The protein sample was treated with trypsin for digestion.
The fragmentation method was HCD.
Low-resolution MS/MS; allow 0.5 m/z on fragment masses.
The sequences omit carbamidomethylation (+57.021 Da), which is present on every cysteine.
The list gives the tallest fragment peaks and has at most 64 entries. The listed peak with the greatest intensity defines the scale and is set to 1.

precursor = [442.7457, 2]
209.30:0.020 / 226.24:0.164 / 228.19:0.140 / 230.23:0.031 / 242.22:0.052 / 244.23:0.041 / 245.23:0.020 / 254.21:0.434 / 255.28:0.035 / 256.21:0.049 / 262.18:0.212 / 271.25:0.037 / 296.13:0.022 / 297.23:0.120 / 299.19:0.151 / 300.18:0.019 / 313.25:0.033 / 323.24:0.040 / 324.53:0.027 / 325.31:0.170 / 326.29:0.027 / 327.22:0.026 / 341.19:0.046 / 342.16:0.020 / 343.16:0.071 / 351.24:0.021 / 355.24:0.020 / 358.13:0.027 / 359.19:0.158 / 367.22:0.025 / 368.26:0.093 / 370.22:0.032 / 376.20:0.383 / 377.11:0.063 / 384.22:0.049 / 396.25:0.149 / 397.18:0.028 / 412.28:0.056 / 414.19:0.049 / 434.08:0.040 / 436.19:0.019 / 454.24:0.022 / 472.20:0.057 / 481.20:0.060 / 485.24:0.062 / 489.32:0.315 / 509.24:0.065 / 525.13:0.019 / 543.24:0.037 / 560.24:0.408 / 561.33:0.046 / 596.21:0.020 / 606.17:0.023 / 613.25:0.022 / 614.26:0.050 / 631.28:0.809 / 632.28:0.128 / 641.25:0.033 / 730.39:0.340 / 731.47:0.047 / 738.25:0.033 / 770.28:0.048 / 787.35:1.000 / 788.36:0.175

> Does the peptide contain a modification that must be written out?
No modifications to list.

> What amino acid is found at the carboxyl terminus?
It is lysine (K).

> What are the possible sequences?
PGVAALNDK, 0.99

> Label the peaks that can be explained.
mz,ion
226.24,a3
244.23,y2-H2O
254.21,b3
262.18,y2
297.23,a4
325.31,b4
359.19,y3-NH3
368.26,a5
376.20,y3
377.11,y3 M+1
396.25,b5
397.18,b5 M+1
489.32,y4
509.24,b6
543.24,y5-NH3
560.24,y5
561.33,y5 M+1
613.25,y6-H2O
631.28,y6
632.28,y6 M+1
730.39,y7
731.47,y7 M+1
787.35,y8
788.36,y8 M+1

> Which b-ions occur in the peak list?
b3, b4, b5 and b6.

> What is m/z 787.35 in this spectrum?
Assignment for m/z 787.35: y8, i.e. the last 8 residues (GVAALNDK), charge 1+.

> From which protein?
Phosphoglycerate kinase (pgk, P40924), residues 386 to 394.